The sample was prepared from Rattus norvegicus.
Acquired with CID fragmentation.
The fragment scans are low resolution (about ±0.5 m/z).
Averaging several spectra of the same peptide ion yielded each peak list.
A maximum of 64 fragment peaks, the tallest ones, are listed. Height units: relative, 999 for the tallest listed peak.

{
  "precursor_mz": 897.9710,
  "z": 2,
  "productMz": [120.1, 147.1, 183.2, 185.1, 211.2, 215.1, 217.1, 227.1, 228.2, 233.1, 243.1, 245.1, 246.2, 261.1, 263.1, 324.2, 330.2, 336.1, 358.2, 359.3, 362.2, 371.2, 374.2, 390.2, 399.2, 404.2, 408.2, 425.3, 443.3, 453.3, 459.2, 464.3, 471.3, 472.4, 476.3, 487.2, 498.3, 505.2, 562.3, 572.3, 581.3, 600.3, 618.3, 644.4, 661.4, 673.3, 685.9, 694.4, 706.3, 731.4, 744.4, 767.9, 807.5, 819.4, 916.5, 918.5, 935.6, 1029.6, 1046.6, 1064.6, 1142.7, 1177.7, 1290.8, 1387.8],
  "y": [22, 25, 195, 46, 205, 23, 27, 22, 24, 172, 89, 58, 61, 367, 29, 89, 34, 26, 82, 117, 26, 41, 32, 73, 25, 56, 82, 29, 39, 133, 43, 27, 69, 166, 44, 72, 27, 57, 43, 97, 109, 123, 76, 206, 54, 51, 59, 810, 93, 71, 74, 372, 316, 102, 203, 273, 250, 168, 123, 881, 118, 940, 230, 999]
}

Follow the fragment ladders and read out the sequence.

Charge 2+ and m/z 897.9710 put the neutral mass of the precursor at 1793.927 Da.

y-ion ladder, read starting at the C-terminus, from H2O plus a proton (19.018):
y1 147.1: +128.1 = K/Q
y2 246.2: +99.1 = V
y3 359.3: +113.1 = L/I
y4 472.4: +113.1 = L/I
y6 644.4: +172.0 = a gap that could be A + T, or D + G
y7 807.5: +163.1 = Y
y8 935.6: +128.1 = K/Q
y9 1064.6: +129.0 = E
y10 1177.7: +113.1 = L/I
y11 1290.8: +113.1 = L/I
y12 1387.8: +97.0 = P
From the last y ion up to MH+: 407.1 = residues left unassigned

b ions in order from the N-terminus, measured from a proton (1.007):
b2 261.1: +260.1 = a gap that could be E + M, or F + L/I, or L/I + M(+15.99), or P + Y
b3 408.2: +147.1 = F
b4 505.2: +97.0 = P
b5 618.3: +113.1 = L/I
b6 731.4: +113.1 = L/I

Partial sequence: {260.1}FPLLE(K/Q)Y{172.0}LLV(K/Q). L = Leu or Ile.

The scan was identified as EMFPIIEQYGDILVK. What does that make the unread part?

EM weighs 260.083, for the gap of 260.1.
GD weighs 172.048, for the gap of 172.0.
Its calculated mass is 1793.927 Da, and the precursor gives 1793.927.

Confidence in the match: near certain
Annotated peaks:
147.1: y_1 +K
246.2: y_2 +V
359.3: y_3 +L
472.4: y_4 +I
644.4: y_6 +GD
807.5: y_7 +Y
404.2: y_7²⁺
935.6: y_8 +Q
1064.6: y_9 +E
1177.7: y_10 +I
1290.8: y_11 +I
1387.8: y_12 +P
694.4: y_12²⁺
767.9: y_13²⁺ +F
261.1: b_2 +EM
408.2: b_3 +F
505.2: b_4 +P
618.3: b_5 +I
731.4: b_6 +I
228.2: y_2-H2O
918.5: y_8-NH3
459.2: y_8-H2O²⁺
1046.6: y_9-H2O
243.1: b_2-H2O
390.2: b_3-H2O
487.2: b_4-H2O
600.3: b_5-H2O
233.1: a_2
120.1: imm F